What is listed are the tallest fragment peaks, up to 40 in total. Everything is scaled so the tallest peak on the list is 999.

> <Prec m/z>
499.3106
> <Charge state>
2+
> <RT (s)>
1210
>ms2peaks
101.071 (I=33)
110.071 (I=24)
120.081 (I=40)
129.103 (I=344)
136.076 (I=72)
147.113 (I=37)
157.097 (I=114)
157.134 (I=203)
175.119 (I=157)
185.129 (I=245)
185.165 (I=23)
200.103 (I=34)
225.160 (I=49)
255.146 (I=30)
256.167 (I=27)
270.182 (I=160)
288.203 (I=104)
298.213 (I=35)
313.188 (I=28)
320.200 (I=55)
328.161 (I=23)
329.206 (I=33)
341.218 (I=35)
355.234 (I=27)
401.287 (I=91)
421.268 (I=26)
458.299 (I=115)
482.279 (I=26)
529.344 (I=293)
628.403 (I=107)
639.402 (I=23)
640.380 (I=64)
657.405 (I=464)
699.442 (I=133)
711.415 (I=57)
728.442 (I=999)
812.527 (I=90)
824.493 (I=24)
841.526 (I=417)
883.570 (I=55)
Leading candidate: GVIAQQLLR
Estimated confidence: almost certain, 99%
Also possible: none
Formula: C44H80N14O12 | Calculated mass: 996.6080 Da | Explained intensity: 81% | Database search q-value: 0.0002 | Protein match: Twitching motility protein PilT (VC_0463, Q9KUQ2) | Location: 260-268 | Observed mass: 996.607 Da | Residues the ladder does not order: G1-V2
Ion assignments: immonium Q 101.071 | a2 129.103 | b2 157.097 | int IA-CO 157.134 | y1 175.119 | int IA 185.129 | int AQ 200.103 | b3 270.182 | y2 288.203 | int IAQ 313.188 | int AQQ 328.161 | y5 2+ 329.206 | b4 341.218 | int QLL 355.234 | y3 401.287 | y7 2+ 421.268 | y4 529.344 | y5-NH3 640.380 | y5 657.405 | y6-NH3 711.415 | y6 728.442 | y7-NH3 824.493 | y7 841.526

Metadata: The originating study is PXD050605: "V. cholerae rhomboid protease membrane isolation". Sample from Vibrio cholerae O1 biovar El Tor str. N16961. Membrane fractions of Vibrio cholerae wild type, a glpG deletion mutant and an rssP insertion mutant were compared by label-free proteomics. The aim was to find proteins that need the rhomboid proteases GlpG or RssP for membrane localization. The digest was prepared with trypsin. Mass spectrometer used: Orbitrap Fusion Lumos.